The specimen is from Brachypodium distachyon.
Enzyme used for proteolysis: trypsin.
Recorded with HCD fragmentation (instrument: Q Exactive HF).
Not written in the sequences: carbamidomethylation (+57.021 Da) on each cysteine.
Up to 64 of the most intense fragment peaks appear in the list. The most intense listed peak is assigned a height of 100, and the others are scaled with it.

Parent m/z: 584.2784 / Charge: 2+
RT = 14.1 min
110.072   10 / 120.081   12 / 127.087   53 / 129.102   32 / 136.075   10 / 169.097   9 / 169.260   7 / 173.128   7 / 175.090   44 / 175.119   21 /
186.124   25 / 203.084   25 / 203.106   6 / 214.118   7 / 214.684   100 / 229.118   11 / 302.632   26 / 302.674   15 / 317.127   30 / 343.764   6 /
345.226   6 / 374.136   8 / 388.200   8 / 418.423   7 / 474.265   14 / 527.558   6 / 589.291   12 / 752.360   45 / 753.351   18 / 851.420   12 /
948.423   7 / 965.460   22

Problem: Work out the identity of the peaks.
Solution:
m/z 175.119: y1 +R
m/z 345.226: y3 +AV
m/z 474.265: y4 +E
m/z 589.291: y5 +D
m/z 752.360: y6 +Y
m/z 851.420: y7 +V
m/z 965.460: y8 +N
m/z 203.084: b2 +AM
m/z 317.127: b3 +N
m/z 948.423: y8-NH3
m/z 175.090: a2
m/z 136.075: imm Y

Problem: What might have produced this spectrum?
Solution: AMNVYDEAVR
Conf.: confident, 99%

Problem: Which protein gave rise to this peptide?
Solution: Pre-mRNA-splicing factor SYF1 (LOC100840289, I1GRS4), residues 663 to 672.